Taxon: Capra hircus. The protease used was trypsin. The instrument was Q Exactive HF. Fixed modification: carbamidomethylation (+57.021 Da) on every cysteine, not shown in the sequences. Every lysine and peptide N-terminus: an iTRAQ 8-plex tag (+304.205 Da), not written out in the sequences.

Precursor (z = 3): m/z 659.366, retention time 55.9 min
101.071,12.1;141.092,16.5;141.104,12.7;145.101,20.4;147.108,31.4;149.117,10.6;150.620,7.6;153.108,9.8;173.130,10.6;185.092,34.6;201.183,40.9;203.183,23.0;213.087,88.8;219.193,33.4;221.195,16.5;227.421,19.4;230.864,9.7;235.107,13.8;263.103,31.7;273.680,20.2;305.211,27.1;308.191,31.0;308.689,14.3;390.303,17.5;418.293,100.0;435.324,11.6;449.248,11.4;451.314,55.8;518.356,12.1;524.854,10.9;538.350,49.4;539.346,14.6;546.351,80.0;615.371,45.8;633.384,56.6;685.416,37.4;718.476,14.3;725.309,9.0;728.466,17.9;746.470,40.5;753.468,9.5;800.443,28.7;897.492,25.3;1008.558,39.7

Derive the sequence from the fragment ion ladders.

The precursor ion (m/z 659.366, charge 3+) has a neutral mass of 1975.076 Da.

y series (read from the C-terminus; start 19.018, water plus a proton):
y1 451.314: +432.296 = K(+304.21)
y2 538.350: +87.036 = S
y3 685.416: +147.066 = F
y4 800.443: +115.027 = D
y5 897.492: +97.049 = P
Remainder from the last y ion to MH+: 1078.59 = unidentified residues

b series (read from the N-terminus; start 1.007, a proton):
b1 418.293: +417.286 = L/I with the terminal +304.21
b2 546.351: +128.058 = Q
b3 633.384: +87.033 = S
b4 746.470: +113.086 = L/I
b6 1008.558: +262.088 = perhaps D + F, or M + M (order unknown)

Across the two ladders, b 1008.558 to the complement of y 897.492: 71.04 = A

Combined: LQSL<262.088>APDFSK. These steps give only the mass of each gap. L = Leu or Ile.

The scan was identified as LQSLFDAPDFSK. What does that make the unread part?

FD weighs 262.095, for the gap of 262.088.
Its calculated mass is 1975.088 Da, and the precursor gives 1975.076.

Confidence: 99%
Explained peaks:
- imm(Q), 101.071
- internal PD-CO, 185.092
- internal PD, 213.087
- internal FS, 235.107
- internal FD, 263.103
- whole tag, 305.211
- a1, 390.303
- b1, 418.293
- y5^2, 449.248
- y1, 451.314
- a2, 518.356
- y2, 538.350
- b2, 546.351
- b3-H2O, 615.371
- b3, 633.384
- y3, 685.416
- a4, 718.476
- b4-H2O, 728.466
- b4, 746.470
- y4, 800.443
- y5, 897.492
- b6, 1008.558